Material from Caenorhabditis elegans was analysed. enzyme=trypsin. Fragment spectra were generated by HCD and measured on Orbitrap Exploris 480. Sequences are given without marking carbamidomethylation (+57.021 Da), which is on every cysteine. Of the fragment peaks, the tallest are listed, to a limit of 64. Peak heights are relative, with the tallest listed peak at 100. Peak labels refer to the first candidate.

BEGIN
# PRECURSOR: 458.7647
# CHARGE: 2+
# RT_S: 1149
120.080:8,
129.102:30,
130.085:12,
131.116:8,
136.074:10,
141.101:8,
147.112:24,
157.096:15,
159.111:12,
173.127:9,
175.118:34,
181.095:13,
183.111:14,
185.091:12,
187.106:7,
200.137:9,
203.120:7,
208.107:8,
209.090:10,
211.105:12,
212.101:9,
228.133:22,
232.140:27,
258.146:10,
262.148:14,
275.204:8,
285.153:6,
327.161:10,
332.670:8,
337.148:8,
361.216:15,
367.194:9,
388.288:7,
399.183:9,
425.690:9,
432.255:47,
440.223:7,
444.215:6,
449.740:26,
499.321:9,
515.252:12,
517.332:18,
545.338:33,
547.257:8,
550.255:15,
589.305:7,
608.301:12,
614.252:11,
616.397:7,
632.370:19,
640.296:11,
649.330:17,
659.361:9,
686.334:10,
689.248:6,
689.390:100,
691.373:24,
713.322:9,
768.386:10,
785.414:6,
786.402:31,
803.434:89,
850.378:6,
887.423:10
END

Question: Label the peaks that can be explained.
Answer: y1 +R 175.118, y2 +S 262.148, y3 +V 361.216, y4 +A 432.255, y5 +L 545.338, y6 +S 632.370, y7 +G 689.390, y8 +N 803.434, b2 +IN 228.133, b3 +G 285.153, y8-H2O 785.414, y8-NH3 786.402, b2-NH3 211.105, a2 200.137, int. VS-CO 159.111, int. VS 187.106

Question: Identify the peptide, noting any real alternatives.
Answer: INGSLAVSR (very strong)